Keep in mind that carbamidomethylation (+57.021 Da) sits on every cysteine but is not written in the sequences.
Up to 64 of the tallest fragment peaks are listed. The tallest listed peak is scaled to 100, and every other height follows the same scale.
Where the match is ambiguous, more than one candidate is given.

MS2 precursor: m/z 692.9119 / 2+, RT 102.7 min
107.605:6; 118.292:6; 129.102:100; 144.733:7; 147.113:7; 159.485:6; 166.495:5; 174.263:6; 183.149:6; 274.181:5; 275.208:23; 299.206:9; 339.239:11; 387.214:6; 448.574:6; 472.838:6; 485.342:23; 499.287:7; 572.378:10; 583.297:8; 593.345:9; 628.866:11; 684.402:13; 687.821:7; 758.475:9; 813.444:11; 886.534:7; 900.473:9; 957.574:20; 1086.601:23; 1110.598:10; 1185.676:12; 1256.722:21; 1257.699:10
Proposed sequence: KAVEAQSVSPLKK - secure, 99%
Monoisotopic mass: 1383.8086 Da
Error: +0.5 ppm
Matched intensity: 79%
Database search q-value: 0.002
What each peak is: 129.10 y1-H2O, 147.11 y1, 275.21 y2, 299.21 b3, 339.24 internal-PLK, 485.34 y4, 499.29 b5, 572.38 y5, 593.35 y11^2, 628.87 y12^2, 684.40 precursor-NH3^2, 758.48 y7, 813.44 b8, 886.53 y8, 900.47 b9, 957.57 y9, 1086.60 y10, 1110.60 b11, 1185.68 y11, 1256.72 y12

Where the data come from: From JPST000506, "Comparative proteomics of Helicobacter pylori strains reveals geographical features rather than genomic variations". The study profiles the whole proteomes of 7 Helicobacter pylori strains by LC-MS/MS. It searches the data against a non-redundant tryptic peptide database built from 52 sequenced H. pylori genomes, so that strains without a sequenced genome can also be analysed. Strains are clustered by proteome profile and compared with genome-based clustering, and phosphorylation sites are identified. Experimental condition: organism: Helicobacter pylori. The protease here was trypsin.